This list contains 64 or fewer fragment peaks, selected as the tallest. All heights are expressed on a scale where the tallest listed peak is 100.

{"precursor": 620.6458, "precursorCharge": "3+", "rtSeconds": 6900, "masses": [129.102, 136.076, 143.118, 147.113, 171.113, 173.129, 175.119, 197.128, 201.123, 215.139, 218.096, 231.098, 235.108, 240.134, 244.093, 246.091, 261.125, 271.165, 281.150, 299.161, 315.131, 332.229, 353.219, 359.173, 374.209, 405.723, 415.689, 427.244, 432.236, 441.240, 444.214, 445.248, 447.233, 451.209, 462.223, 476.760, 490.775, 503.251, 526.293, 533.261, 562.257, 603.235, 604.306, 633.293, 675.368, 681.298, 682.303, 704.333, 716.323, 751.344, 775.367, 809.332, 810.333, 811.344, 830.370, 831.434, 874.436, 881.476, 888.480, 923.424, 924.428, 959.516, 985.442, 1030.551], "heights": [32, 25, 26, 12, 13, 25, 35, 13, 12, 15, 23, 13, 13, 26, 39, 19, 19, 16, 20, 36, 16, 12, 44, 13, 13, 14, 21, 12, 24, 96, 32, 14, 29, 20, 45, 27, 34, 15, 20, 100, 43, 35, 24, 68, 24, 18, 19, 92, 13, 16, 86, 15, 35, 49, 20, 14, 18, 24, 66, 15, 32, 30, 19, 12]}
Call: [+43.0058]-MAIDEINAAGGVEVDGKK (confidence 0.80)
Neutral mass: 1858.916 Da
Peak identities:
- 129.102: y1-H2O
- 147.113: y1
- 218.096: a2
- 246.091: b2
- 332.229: y3
- 359.173: b3
- 675.368: y6
- 716.323: b6
- 830.370: b7
- 888.480: y9
- 959.516: y10
- 1030.551: y11

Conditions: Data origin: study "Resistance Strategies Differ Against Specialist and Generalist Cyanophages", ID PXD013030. Recorded for this sample: organism: Synechococcus; treatment: cyanophage infection. The sample was digested using trypsin. The instrument was Q Exactive, and the fragmentation method was HCD.